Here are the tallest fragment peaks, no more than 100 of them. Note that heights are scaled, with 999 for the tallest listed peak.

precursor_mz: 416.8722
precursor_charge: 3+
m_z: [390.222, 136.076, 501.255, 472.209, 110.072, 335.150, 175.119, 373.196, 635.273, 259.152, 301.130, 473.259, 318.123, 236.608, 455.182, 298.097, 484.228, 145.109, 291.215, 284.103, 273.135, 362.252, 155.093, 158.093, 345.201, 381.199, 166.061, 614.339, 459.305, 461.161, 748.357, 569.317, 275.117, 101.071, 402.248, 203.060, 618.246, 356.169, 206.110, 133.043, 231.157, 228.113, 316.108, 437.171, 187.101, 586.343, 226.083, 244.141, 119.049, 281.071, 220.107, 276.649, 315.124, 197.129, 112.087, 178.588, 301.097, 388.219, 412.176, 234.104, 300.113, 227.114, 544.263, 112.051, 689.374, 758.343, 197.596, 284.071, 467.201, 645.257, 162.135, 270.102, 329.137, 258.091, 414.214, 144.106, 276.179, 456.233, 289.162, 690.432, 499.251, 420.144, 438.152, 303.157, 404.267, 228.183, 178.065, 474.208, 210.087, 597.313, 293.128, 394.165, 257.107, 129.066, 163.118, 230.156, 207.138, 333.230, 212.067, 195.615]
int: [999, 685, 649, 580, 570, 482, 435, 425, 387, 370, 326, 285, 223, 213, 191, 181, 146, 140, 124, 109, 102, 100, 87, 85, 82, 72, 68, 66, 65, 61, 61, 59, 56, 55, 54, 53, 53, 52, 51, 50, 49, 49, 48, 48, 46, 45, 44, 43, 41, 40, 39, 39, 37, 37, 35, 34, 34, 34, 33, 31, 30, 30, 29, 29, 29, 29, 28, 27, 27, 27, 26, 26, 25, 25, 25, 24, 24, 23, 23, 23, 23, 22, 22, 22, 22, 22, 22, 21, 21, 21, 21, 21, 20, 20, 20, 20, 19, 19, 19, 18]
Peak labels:
175.12: y1 +R
335.15: y2 +C[+57.0215]
472.21: y3 +H
236.61: y3++
635.27: y4 +Y
748.36: y5 +L
259.15: b1 +[+144.1021]-N
373.20: b2 +N
501.26: b3 +Q
614.34: b4 +L
158.09: y1-NH3
318.12: y2-NH3
455.18: y3-NH3
618.25: y4-NH3
356.17: b2-NH3
484.23: b3-NH3
597.31: b4-NH3
231.16: a1
345.20: a2
473.26: a3
586.34: a4
270.10: internal HC[+57.0215]-CO
273.14: internal YH-CO
298.10: internal HC[+57.0215]
301.13: internal YH
414.21: internal LYH
461.16: internal YHC[+57.0215]
101.07: imm Q
110.07: imm H
112.09: imm R-NH3
133.04: imm C(cam)
136.08: imm Y
145.11: whole tag
Interpretation: [+144.1021]-NNQLYHC[+57.0215]R [high, 99%]
PTMs: an iTRAQ 4-plex tag on the N-terminus and carbamidomethylation on C7
Precursor mass error: -0.3 ppm
Cleavages seen: 7 of 7
Protein's organism: Mus musculus

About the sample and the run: Sampled organism(s): Mus musculus. Recorded for this sample: material: sperm; itraq mix: Cmtm4 knockout and wild type. The protease used was trypsin. Instrument | Q Exactive.